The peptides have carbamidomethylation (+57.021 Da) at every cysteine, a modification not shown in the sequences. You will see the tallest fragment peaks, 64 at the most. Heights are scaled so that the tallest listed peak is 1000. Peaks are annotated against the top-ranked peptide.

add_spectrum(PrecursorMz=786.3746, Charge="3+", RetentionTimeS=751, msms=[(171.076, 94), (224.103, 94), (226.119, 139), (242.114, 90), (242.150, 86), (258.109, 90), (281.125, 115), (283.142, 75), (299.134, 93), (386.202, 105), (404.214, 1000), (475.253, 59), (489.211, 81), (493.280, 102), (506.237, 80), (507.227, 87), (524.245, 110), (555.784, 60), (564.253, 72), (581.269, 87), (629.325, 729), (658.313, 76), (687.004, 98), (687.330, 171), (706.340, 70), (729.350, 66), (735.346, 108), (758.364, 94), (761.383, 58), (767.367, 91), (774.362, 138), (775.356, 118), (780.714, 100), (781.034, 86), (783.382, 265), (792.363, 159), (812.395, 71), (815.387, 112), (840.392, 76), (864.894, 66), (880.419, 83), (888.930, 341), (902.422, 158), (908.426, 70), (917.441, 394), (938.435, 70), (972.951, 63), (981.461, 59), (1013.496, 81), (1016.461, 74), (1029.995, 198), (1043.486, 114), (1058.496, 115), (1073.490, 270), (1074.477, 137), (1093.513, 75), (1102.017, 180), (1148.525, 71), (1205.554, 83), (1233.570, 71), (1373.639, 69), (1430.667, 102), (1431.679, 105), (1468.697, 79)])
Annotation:
mz,ion
404.214,y(4)
475.253,y(5)
629.325,y(7)
758.364,y(8)
815.387,y(9)
902.422,y(10)
1016.461,y(11)
1073.490,y(12)
1468.697,y(16)
783.382,y(17)^2
840.392,y(19)^2
888.930,y(20)^2
917.441,y(21)^2
981.461,y(22)^2
1029.995,y(23)^2
1058.496,y(24)^2
1102.017,y(25)^2
767.367,y(26)^3
242.114,b(3)
299.134,b(4)
524.245,b(6)
581.269,b(7)
735.346,b(9)
792.363,b(10)
864.894,b(20)^2
386.202,y(4)-H2O
880.419,y(20)-NH3^2
908.426,y(21)-H2O^2
972.951,y(22)-NH3^2
1093.513,y(25)-NH3^2
224.103,b(3)-H2O
281.125,b(4)-H2O
506.237,b(6)-H2O
507.227,b(6)-NH3
774.362,b(10)-H2O
171.076,internal P[Oxidation]G
226.119,internal PQ
258.109,internal P[Oxidation]GS
283.142,internal GPQ
493.280,internal PP[Oxidation]GPK
Possible peptides:
1. GPSGPQGPGGPP[Oxidation]GPKGNSGEPGAP[Oxidation]GSK - likely, 65%
2. GPSGPQGPGGPPGP[Oxidation]KGNSGEPGAP[Oxidation]GSK - unlikely, 10%
The site of the modification is ambiguous.
Neutral mass: 2356.102 Da

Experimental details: Sample: Homo sapiens. Sample details: material: dermis (de-epithelialized skin); extract: 4 M guanidine hydrochloride (integral ECM fraction). Proteolytic enzyme: trypsin. Instrument: Q Exactive.